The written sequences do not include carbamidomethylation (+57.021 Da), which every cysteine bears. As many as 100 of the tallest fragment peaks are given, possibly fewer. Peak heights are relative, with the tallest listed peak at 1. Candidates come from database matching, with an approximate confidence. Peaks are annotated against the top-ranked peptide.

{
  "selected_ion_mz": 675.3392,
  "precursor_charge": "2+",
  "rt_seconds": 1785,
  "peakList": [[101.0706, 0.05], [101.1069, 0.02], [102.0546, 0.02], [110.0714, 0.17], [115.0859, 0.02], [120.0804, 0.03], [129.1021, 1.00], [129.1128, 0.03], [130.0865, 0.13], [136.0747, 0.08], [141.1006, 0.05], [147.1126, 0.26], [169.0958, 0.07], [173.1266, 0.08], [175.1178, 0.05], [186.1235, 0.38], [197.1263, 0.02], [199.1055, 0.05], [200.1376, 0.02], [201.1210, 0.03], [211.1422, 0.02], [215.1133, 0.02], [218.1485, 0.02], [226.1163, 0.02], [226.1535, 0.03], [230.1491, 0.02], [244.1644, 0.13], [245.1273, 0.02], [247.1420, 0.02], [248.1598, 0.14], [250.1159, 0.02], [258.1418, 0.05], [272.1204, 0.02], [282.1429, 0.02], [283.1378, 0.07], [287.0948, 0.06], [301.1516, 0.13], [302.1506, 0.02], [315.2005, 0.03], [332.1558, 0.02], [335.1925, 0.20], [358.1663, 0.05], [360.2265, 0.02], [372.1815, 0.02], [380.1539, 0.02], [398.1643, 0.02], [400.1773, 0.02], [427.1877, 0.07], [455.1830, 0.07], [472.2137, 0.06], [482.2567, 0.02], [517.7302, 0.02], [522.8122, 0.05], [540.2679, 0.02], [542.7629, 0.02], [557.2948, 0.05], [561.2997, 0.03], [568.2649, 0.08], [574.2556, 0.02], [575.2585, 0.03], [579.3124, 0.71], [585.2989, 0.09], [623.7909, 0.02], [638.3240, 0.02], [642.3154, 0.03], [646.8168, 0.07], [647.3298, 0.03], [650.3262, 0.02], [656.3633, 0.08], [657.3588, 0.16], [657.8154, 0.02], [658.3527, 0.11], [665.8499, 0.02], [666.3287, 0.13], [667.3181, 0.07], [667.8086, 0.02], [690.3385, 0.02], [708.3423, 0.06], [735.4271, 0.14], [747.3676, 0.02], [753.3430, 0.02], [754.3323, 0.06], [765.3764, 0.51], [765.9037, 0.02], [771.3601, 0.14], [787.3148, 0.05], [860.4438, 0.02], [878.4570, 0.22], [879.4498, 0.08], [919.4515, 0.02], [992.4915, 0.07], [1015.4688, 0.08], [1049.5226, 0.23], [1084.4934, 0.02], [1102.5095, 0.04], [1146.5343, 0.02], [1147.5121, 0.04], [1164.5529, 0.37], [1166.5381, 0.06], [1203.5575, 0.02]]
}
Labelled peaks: 147.1126: y1; 248.1598: y2; 335.1925: y3; 482.2567: y4; 579.3124: y5; 708.3423: y6; 765.3764: y7; 878.4570: y8; 992.4915: y9; 1049.5226: y10; 1164.5529: y11; 646.8168: y12(2+); 186.1235: b2; 301.1516: b3; 358.1663: b4; 472.2137: b5; 585.2989: b6; 642.3154: b7; 771.3601: b8; 1015.4688: b10; 1102.5095: b11; 1203.5575: b12; 129.1021: y1-H2O; 130.0865: y1-NH3; 230.1491: y2-H2O; 561.2997: y5-H2O; 690.3385: y6-H2O; 747.3676: y7-H2O; 860.4438: y8-H2O; 1146.5343: y11-H2O; 1147.5121: y11-NH3; 574.2556: y11-NH3(2+); 638.3240: y12-NH3(2+); 169.0958: b2-NH3; 283.1378: b3-H2O; 455.1830: b5-NH3; 568.2649: b6-NH3; 753.3430: b8-H2O; 754.3323: b8-NH3; 1084.4934: b11-H2O; 542.7629: b11-H2O(2+); 666.3287: precursor-H2O(2+); 245.1273: int PF; 101.1069: immonium K; 102.0546: immonium E; 120.0804: immonium F
Candidate peptides:
1. GKDGNLGEPFSTK (confident)
Elemental formula: C58H92N16O21 | Theoretical neutral mass: 1348.6623 Da | Intensity explained: 71% | Protein: Serine protease K12H4.7 (A0A7M7QNF4) | Neutral mass: 1348.664 Da | Order not shown by the fragments: none

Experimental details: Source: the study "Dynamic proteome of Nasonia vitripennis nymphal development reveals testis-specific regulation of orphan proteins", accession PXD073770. The sample was sourced from Nasonia vitripennis. Digest: trypsin. The experiment used Q Exactive HF as its mass spectrometer.